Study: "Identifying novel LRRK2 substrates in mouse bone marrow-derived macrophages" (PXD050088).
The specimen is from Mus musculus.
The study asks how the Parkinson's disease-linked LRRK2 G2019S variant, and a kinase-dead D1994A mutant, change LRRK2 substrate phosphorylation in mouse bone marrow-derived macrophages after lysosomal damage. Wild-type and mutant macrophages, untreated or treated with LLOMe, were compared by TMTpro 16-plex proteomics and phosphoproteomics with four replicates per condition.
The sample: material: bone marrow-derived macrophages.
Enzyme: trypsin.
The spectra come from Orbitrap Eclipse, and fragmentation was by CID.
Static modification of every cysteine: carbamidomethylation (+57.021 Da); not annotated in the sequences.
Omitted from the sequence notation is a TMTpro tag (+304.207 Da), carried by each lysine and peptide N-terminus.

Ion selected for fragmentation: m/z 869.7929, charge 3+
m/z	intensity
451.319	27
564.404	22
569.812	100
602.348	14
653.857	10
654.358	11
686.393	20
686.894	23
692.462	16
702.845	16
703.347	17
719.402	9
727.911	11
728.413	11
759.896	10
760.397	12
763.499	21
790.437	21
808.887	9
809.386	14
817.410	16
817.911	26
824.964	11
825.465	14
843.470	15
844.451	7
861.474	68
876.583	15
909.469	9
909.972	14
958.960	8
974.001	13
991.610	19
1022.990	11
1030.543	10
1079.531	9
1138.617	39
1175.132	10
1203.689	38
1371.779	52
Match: REEAAPPT[Phospho]PAPDDLAQLK [0.99]
Elemental formula: C99[13C]14H186N25[15N]4O38P | Monoisotopic mass: 2606.3602 Da | Precursor error: -1.3 ppm | Bond coverage: 11 of 17 | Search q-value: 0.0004 | Species: Mus musculus | Observed mass: 2606.357 Da
Annotation: 451.319 -> y1; 564.404 -> y2; 692.462 -> y3; 763.499 -> y4; 876.583 -> y5; 991.610 -> y6; 1203.689 -> y8; 602.348 -> y8²⁺; 1371.779 -> y10; 686.393 -> y10²⁺; 909.469 -> y14²⁺; 719.402 -> b3; 790.437 -> b4; 861.474 -> b5; 702.845 -> b10²⁺; 808.887 -> b12²⁺; 727.911 -> y11-H3PO4²⁺; 824.964 -> y13-H3PO4²⁺; 843.470 -> b5-H2O; 844.451 -> b5-NH3; 1138.617 -> b8-H3PO4; 569.812 -> b8-H3PO4²⁺; 653.857 -> b10-H3PO4²⁺; 759.896 -> b12-H3PO4²⁺; 817.410 -> b13-H3PO4²⁺; 654.358 -> b10-H3PO4²⁺ iso1; 686.894 -> y10²⁺ iso1; 703.347 -> b10²⁺ iso1; 728.413 -> y11-H3PO4²⁺ iso1; 760.397 -> b12-H3PO4²⁺ iso1; 809.386 -> b12²⁺ iso1; 817.911 -> b13-H3PO4²⁺ iso1; 825.465 -> y13-H3PO4²⁺ iso1; 909.972 -> y14²⁺ iso1